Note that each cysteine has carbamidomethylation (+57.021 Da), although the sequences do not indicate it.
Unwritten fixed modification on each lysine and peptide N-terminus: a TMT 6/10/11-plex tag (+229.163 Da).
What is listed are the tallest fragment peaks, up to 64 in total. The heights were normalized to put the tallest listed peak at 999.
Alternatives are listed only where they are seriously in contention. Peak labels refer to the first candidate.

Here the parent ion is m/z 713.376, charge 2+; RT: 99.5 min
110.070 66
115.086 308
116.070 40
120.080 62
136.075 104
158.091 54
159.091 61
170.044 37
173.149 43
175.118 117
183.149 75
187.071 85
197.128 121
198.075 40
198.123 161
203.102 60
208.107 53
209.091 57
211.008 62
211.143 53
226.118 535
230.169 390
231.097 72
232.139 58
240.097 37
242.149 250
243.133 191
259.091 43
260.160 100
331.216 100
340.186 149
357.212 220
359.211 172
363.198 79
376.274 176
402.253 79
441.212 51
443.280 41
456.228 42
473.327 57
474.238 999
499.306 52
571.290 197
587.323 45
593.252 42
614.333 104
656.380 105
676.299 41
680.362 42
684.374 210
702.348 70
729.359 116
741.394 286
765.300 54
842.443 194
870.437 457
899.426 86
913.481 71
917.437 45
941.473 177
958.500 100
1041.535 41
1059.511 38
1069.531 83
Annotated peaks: 260.160 -> y2 +QI, 357.212 -> y3 +P, 359.211 -> b1 +E, 474.238 -> b2 +D, 571.290 -> b3 +P, 684.374 -> b4 +L, 741.394 -> b5 +G, 870.437 -> b6 +E, 941.473 -> b7 +A, 1069.531 -> b8 +Q, 242.149 -> y2-H2O, 243.133 -> y2-NH3, 340.186 -> y3-NH3, 456.228 -> b2-H2O, 331.216 -> a1, 656.380 -> a4, 842.443 -> a6, 913.481 -> a7, 1041.535 -> a8, 183.149 -> int(PL-CO), 187.071 -> int(GE), 198.123 -> int(QP-CO), 211.143 -> int(PL), 226.118 -> int(QP), 230.169 -> cleaved tag
Putative IDs:
  EDPLGEAQPQI: 99%
PTMs: only the fixed ones
Bond coverage: 9 of 10
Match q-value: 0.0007
Precursor neutral mass: 1424.737 Da

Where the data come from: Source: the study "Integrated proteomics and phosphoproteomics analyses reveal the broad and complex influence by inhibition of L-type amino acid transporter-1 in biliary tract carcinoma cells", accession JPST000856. Source species: Homo sapiens. Conditions of this sample: strain: HuCCT1; material: biliary tract cancer cells; extract: whole proteome. Enzyme used for proteolysis: trypsin. The experiment used Q Exactive as its mass spectrometer.